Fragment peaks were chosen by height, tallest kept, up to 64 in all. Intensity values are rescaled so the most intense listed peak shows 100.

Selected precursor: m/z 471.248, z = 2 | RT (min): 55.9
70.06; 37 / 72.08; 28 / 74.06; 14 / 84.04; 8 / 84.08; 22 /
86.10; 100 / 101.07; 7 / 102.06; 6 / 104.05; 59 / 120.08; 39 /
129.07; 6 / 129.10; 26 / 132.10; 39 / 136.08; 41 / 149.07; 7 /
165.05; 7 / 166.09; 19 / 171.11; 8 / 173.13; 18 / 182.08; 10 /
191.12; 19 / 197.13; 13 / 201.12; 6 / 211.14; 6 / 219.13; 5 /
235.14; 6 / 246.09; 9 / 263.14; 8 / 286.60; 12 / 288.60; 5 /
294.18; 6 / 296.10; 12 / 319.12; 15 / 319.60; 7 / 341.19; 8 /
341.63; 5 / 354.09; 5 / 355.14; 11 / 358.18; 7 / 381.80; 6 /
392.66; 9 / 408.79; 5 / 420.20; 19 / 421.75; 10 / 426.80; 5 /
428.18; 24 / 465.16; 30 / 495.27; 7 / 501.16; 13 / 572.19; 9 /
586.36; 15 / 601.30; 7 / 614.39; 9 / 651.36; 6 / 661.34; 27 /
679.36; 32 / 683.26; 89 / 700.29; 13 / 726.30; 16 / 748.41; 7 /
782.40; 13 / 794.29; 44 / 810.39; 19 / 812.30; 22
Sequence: SPRPGPSML, secure
Formula: C40H68N12O12S; Intensity explained: 32%; Cleavages seen: 4 of 8; Source protein: Transforming acidic coiled-coil-containing protein 2 (TACC2, O95359); Species: Homo sapiens; Order not shown by the fragments: S1-R3, P4-G5, P6-S7
Annotation:
70.06; 37 <imm P> / 72.08; 28 <?> / 74.06; 14 <?> / 84.04; 8 <?> / 84.08; 22 <?> /
86.10; 100 <imm L/I> / 101.07; 7 <?> / 102.06; 6 <?> / 104.05; 59 <imm M> / 120.08; 39 <?> /
129.07; 6 <?> / 129.10; 26 <?> / 132.10; 39 <y1> / 136.08; 41 <?> / 149.07; 7 <?> /
165.05; 7 <?> / 166.09; 19 <?> / 171.11; 8 <?> / 173.13; 18 <?> / 182.08; 10 <?> /
191.12; 19 <?> / 197.13; 13 <?> / 201.12; 6 <?> / 211.14; 6 <?> / 219.13; 5 <?> /
235.14; 6 <?> / 246.09; 9 <?> / 263.14; 8 <y2> / 286.60; 12 <?> / 288.60; 5 <?> /
294.18; 6 <?> / 296.10; 12 <?> / 319.12; 15 <?> / 319.60; 7 <?> / 341.19; 8 <b3> /
341.63; 5 <?> / 354.09; 5 <?> / 355.14; 11 <?> / 358.18; 7 <?> / 381.80; 6 <?> /
392.66; 9 <?> / 408.79; 5 <?> / 420.20; 19 <?> / 421.75; 10 <?> / 426.80; 5 <?> /
428.18; 24 <?> / 465.16; 30 <?> / 495.27; 7 <b5> / 501.16; 13 <?> / 572.19; 9 <?> /
586.36; 15 <?> / 601.30; 7 <y6> / 614.39; 9 <?> / 651.36; 6 <a7> / 661.34; 27 <b7-H2O> /
679.36; 32 <b7> / 683.26; 89 <?> / 700.29; 13 <?> / 726.30; 16 <?> / 748.41; 7 <?> /
782.40; 13 <a8> / 794.29; 44 <?> / 810.39; 19 <b8> / 812.30; 22 <?>

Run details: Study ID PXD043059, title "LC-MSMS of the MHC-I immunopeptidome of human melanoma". The sample analysed here came from Homo sapiens. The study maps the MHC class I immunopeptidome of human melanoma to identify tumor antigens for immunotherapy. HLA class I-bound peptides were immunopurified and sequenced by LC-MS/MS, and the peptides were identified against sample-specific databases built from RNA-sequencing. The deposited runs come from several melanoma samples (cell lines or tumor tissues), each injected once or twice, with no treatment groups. Conditions of this sample: extract: MHC class I immunoprecipitated peptides. Protease treatment was omitted before the peptides were measured. Instrument of acquisition: orbitrap.